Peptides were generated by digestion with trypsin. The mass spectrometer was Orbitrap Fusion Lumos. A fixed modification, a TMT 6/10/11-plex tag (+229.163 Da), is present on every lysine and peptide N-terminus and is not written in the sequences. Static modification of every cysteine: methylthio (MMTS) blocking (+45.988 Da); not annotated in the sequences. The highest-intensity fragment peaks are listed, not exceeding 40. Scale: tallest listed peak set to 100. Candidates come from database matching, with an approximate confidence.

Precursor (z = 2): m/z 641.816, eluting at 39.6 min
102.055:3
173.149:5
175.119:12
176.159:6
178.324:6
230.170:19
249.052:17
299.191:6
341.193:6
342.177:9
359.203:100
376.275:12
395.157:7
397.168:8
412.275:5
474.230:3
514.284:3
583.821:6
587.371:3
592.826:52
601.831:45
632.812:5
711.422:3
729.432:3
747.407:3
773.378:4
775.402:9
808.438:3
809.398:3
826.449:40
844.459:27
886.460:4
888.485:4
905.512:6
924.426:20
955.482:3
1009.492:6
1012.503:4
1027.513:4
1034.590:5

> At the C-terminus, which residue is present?
Arginine (R)

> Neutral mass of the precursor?
1281.617 Da, i.e. (m/z − 1.00728) × 2.

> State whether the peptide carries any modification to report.
Yes, it is modified: phosphorylation on S1.

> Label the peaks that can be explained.
y1 +R (175.119), y3 +PS (359.203), y4 +D (474.230), y7 +GLE (773.378), y8 +L (886.460), b1 +S[Phospho] (397.168), b5 (809.398), b6 +D (924.426), y3-H2O (341.193), y3-NH3 (342.177), b2-H3PO4 (412.275), b5-H3PO4 (711.422), b6-H3PO4 (826.449), p-H3PO4^2 (592.826), p-H2O^2 (632.812), E immonium (102.055), whole tag (230.170)

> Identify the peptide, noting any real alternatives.
S[Phospho]LGLEDPSR
Est. probability: 99%

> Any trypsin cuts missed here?
No missed cleavages.

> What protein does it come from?
DDB1- and CUL4-associated factor 6 (Dcaf6, Q9DC22), residues 18 to 26.

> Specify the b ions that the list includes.
b1, b5 and b6.